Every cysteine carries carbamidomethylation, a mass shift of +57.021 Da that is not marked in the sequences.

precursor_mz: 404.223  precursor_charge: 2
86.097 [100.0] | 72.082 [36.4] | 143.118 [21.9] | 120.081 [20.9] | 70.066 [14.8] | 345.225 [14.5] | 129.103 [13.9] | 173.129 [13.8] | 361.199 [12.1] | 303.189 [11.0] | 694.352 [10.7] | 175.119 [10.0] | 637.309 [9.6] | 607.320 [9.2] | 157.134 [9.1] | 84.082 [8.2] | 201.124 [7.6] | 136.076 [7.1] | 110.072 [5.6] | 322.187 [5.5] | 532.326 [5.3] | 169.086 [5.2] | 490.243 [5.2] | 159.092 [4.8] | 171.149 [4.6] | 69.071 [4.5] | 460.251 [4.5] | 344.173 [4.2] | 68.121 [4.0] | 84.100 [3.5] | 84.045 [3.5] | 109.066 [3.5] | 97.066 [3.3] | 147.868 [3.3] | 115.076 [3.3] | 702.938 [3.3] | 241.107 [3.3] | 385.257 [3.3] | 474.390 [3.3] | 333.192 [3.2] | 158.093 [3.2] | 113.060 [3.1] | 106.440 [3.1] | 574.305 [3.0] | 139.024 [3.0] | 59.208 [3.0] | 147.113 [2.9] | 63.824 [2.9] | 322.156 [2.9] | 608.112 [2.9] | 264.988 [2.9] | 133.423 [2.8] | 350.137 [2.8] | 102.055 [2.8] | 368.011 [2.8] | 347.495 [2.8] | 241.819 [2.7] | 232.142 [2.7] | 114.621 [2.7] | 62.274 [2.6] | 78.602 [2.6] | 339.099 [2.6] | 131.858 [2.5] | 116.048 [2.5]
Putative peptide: LSFS[Formyl]GLR
Estimated confidence: 50%
Close rivals: LSVEGFR 40%
Different peptides fit this precursor.
Peak assignments, taking the likeliest candidate: 86.097 immonium L/I; 120.081 immonium F; 158.093 y1-NH3; 173.129 a2; 175.119 y1; 201.124 b2; 345.225 y3; 350.137 int(SFS[Formyl]); 460.251 y4; 607.320 y5; 694.352 y6

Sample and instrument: Peptides were generated by digestion with trypsin. The mass spectrometer used was Q Exactive HF, with HCD as the fragmentation method.